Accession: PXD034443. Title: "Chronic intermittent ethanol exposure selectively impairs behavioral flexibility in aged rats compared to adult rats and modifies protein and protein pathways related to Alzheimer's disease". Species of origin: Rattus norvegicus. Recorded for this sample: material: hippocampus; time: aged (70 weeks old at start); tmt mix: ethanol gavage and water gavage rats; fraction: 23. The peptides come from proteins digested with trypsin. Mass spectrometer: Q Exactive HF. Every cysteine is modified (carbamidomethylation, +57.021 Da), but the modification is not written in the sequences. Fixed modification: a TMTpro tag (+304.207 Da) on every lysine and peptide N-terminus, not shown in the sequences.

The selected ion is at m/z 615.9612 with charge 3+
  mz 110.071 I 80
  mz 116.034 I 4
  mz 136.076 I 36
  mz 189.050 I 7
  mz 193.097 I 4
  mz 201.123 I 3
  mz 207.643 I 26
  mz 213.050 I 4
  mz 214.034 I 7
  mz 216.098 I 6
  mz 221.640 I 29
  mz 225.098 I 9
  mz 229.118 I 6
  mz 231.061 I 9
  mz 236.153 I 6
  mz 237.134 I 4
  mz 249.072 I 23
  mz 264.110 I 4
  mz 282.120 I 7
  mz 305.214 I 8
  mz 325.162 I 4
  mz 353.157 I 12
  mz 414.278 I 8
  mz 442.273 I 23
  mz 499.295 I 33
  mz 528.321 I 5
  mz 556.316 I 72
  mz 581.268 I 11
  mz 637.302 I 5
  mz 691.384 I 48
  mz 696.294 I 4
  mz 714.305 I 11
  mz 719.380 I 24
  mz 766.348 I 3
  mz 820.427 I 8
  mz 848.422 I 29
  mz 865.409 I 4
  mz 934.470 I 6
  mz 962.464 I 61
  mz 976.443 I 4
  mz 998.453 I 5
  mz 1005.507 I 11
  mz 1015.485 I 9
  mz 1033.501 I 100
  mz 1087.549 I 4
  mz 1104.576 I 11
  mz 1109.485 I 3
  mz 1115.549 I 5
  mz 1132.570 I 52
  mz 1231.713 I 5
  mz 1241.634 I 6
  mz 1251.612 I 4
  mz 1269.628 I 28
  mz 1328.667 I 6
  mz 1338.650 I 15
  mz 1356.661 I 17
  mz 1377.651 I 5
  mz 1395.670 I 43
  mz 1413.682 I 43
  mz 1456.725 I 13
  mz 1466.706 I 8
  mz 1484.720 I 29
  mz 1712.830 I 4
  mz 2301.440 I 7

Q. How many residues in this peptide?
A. 15 residues in total.

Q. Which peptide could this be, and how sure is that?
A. HGGYENAVHSGALDD
Est. probability: 0.99

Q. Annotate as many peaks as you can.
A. immonium H = 110.071; y1-H2O = 116.034; immonium Y = 136.076; LD-CO internal = 201.123; SGA internal = 216.098; b1++ = 221.640; HS internal = 225.098; LD internal = 229.118; y2-H2O = 231.061; VH internal = 237.134; y2 = 249.072; HSG-H2O internal = 264.110; HSG internal = 282.120; tag ion = 305.214; HSGA internal = 353.157; a1 = 414.278; b1 = 442.273; b2 = 499.295; a3 = 528.321; b3 = 556.316; a4 = 691.384; y7-H2O = 696.294; y7 = 714.305; b4 = 719.380; a5 = 820.427; b5 = 848.422; a6 = 934.470; b6 = 962.464; y10 = 998.453; a7 = 1005.507; b7-H2O = 1015.485; b7 = 1033.501; a8 = 1104.576; y11-H2O = 1109.485; b8-NH3 = 1115.549; b8 = 1132.570; a9 = 1241.634; b9-H2O = 1251.612; b9 = 1269.628; a10 = 1328.667; b10-H2O = 1338.650; b10 = 1356.661; b11-H2O = 1395.670; b11 = 1413.682; a12 = 1456.725; b12-H2O = 1466.706; b12 = 1484.720; b14 = 1712.830

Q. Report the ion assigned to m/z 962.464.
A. m/z: 962.464 | Ion: b6 | Description: the first 6 residues (HGGYEN), charge 1+